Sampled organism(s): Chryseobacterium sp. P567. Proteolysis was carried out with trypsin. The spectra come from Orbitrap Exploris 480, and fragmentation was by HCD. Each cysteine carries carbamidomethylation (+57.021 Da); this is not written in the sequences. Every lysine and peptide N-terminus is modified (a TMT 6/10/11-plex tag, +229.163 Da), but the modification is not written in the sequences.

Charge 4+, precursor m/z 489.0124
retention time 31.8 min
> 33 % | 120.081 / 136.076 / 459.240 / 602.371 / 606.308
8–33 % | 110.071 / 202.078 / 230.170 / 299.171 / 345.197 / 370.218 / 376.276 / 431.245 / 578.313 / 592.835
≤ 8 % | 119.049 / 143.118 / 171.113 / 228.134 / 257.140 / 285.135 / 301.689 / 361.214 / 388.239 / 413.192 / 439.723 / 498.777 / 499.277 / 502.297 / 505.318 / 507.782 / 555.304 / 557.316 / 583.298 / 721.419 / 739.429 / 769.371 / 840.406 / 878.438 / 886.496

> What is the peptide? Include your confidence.
DNFYAVQFHPEK
Confidence in the match: confident
Alternative assignments: nothing close

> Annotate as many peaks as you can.
376.276 -> y1, 505.318 -> y2, 602.371 -> y3, 301.689 -> y3²⁺, 739.429 -> y4, 370.218 -> y4²⁺, 886.496 -> y5, 507.782 -> y6²⁺, 557.316 -> y7²⁺, 592.835 -> y8²⁺, 345.197 -> b1, 459.240 -> b2, 606.308 -> b3, 769.371 -> b4, 840.406 -> b5, 721.419 -> y4-H2O, 361.214 -> y4-H2O²⁺, 498.777 -> y6-H2O²⁺, 431.245 -> a2, 578.313 -> a3, 143.118 -> int AV-CO, 171.113 -> int AV, 228.134 -> int VQ, 257.140 -> int FH-CO, 285.135 -> int FH, 299.171 -> int AVQ, 413.192 -> int QFH, 110.071 -> imm. H, 120.081 -> imm. F, 136.076 -> imm. Y, 230.170 -> cleaved tag, 499.277 -> y6-H2O²⁺ 13C